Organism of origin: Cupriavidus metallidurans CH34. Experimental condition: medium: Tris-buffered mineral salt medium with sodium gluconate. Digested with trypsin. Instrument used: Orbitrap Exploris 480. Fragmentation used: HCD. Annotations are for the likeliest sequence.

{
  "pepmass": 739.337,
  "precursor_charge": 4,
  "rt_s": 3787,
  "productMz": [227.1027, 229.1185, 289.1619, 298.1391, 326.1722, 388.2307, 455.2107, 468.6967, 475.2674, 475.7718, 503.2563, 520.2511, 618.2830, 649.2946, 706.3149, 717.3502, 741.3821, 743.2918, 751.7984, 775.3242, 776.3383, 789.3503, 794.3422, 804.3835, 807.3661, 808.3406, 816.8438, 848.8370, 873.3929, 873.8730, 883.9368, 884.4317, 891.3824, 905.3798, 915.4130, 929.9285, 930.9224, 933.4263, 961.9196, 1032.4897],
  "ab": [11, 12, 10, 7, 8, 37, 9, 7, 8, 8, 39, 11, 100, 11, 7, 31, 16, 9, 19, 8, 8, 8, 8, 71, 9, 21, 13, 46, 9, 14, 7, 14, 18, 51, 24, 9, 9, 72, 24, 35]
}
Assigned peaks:
- 289.1619: y2
- 388.2307: y3
- 503.2563: y4
- 618.2830: y5
- 717.3502: y6
- 804.3835: y7
- 933.4263: y8
- 1032.4897: y9
- 520.2511: b5
- 649.2946: b6
- 706.3149: b7
- 807.3661: b8
- 775.3242: b15++
- 848.8370: b16++
- 905.3798: b17++
- 961.9196: b18++
- 915.4130: y8-H2O
- 789.3503: b8-H2O
- 468.6967: b9-H2O++
- 227.1027: int PE
- 229.1185: int EV
- 326.1722: int PEV
- 455.2107: int PEVE
Plausible peptides:
1. GHPEVEGTM[Oxidation]GQSEHGM[Oxidation]LLVESVDDVNR - 99%
Modified residues: oxidation on M9 and oxidation on M16
Formula: C120H192N36O47S2
Calculated mass: 2953.3182 Da
Intensity explained: 77%
Species: Cupriavidus metallidurans
Measured neutral mass: 2953.319 Da
Residues the ladder does not order: G1-V5, M9-G15, N26-R27